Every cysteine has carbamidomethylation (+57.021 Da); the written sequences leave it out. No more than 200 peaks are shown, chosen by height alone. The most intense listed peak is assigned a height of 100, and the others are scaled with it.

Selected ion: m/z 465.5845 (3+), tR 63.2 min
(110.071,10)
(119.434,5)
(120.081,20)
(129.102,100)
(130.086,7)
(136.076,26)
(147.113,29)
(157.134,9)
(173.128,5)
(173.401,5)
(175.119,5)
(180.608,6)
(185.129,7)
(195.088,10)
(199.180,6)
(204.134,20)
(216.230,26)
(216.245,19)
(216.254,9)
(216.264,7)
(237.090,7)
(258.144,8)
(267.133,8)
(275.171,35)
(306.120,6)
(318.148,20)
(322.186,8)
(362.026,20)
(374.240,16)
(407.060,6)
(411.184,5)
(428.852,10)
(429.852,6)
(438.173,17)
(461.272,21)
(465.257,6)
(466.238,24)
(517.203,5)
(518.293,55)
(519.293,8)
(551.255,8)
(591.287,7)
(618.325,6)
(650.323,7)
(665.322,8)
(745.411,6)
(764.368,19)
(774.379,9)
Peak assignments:
* 129.102 = y(1)-H2O
* 518.293 = y(6)
* 275.171 = y(3)
* 147.113 = y(1)
* 461.272 = y(5)
* 204.134 = y(2)
* 764.368 = b(7)
* 438.173 = b(4)
* 374.240 = y(4)
* 110.071 = immonium H
* 258.144 = y(3)-NH3
* 551.255 = b(5)
* 519.293 = y(6) 13C
* 130.086 = y(1)-NH3
* 650.323 = b(6)
Rank 1: NEGHIVNLGSVAGK, probability 99%
Mods: none
Chemical formula: C59H99N19O20
Backbone bonds with an ion: 10 of 13
Source protein: NADP-dependent l-serine/l-allo-threonine dehydrogenase ydfg (NAMH_0677, B9L8Y2)
Measured neutral mass: 1393.732 Da
Order taken from the database: N1-H4

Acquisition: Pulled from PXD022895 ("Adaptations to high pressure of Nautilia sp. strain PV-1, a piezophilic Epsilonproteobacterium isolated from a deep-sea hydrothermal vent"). The sample under study is from Nautilia sp. PV-1. Sample details: strain: PV-1; material: cells; genome: NZ_CP026530. The proteins had been digested by trypsin. Which instrument? Q Exactive HF.